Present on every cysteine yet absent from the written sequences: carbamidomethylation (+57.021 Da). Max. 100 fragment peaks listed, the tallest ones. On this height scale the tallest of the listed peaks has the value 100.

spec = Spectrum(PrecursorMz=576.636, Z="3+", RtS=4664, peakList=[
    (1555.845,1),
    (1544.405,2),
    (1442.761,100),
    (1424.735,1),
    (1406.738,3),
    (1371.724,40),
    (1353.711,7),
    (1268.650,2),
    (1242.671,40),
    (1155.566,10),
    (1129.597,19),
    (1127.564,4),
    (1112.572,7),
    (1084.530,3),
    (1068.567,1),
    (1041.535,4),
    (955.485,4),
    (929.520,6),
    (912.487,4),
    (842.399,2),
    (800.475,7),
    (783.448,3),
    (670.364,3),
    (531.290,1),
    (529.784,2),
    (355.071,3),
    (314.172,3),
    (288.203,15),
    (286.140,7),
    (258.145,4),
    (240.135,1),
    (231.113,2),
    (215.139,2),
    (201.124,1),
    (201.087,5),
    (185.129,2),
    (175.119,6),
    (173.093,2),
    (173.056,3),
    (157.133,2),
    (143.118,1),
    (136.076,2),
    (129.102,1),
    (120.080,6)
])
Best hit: DGLAELAEEIRNELR
Confidence: near certain, 99%
Lower-ranked matches: nothing close
Calculated monoisotopic mass: 1726.8850 Da
Cleavages seen: 11 of 14
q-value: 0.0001
Peak labels: 175.12: y_1, 288.20: y_2, 531.29: y_4, 800.48: y_6, 929.52: y_7, 529.78: y_8 2+, 1129.60: y_9, 1242.67: y_10, 1371.72: y_11, 1442.76: y_12, 1555.85: y_13, 173.06: b_2, 286.14: b_3, 670.36: y_5-NH3, 783.45: y_6-NH3, 912.49: y_7-NH3, 1041.54: y_8-NH3, 1112.57: y_9-NH3, 1353.71: y_11-H2O, 258.15: a_3, 157.13: LA-CO internal, 173.09: AE-CO internal, 185.13: LA internal, 201.09: AE internal, 314.17: LAE internal

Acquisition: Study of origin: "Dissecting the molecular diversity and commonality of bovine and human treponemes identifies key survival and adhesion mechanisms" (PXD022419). Conditions of this sample: organism: Treponema phagedenis; material: cell pellet. The protease used was trypsin. Which instrument? Q Exactive.